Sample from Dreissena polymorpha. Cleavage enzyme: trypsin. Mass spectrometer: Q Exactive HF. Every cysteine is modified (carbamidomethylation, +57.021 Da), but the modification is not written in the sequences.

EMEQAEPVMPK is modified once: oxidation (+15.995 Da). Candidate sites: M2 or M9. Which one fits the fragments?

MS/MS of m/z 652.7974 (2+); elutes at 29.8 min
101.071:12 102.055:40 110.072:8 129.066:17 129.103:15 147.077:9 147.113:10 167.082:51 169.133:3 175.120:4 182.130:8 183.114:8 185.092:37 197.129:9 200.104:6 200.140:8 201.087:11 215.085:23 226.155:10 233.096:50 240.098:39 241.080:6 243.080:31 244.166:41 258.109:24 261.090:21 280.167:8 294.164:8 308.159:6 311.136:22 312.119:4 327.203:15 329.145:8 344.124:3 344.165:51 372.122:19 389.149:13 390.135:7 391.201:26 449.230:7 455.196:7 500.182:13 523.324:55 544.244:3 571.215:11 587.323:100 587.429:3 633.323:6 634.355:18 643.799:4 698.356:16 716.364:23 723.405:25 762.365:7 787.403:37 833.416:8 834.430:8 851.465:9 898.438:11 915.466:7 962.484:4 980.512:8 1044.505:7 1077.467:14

The assignment to M9 agrees with y3 at 391.201, y5 at 587.323 and y7 at 787.403, while the assignment to M2 does not. It is on M9, making the peptide EMEQAEPVM(ox)PK.

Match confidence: firm, 99%
Ions assigned: 147.113 = y1 | 244.166 = y2 | 391.201 = y3 | 587.323 = y5 | 294.164 = y5++ | 716.364 = y6 | 787.403 = y7 | 915.466 = y8 | 1044.505 = y9 | 261.090 = b2 | 390.135 = b3 | 129.103 = y1-H2O | 226.155 = y2-H2O | 327.203 = y3-CH4SO | 523.324 = y5-CH4SO | 698.356 = y6-H2O | 723.405 = y7-CH4SO | 851.465 = y8-CH4SO | 898.438 = y8-NH3 | 449.230 = y8-H2O++ | 980.512 = y9-CH4SO | 243.080 = b2-H2O | 372.122 = b3-H2O | 500.182 = b4-H2O | 571.215 = b5-H2O | 102.055 = a1 | 233.096 = a2 | 169.133 = internal-PV-CO | 197.129 = internal-PV | 200.104 = internal-QA | 201.087 = internal-AE | 240.098 = internal-EQ-H2O | 258.109 = internal-EQ | 311.136 = internal-EQA-H2O | 329.145 = internal-EQA | 344.165 = internal-PVM(ox) | 389.149 = internal-MEQ | 101.071 = Q immonium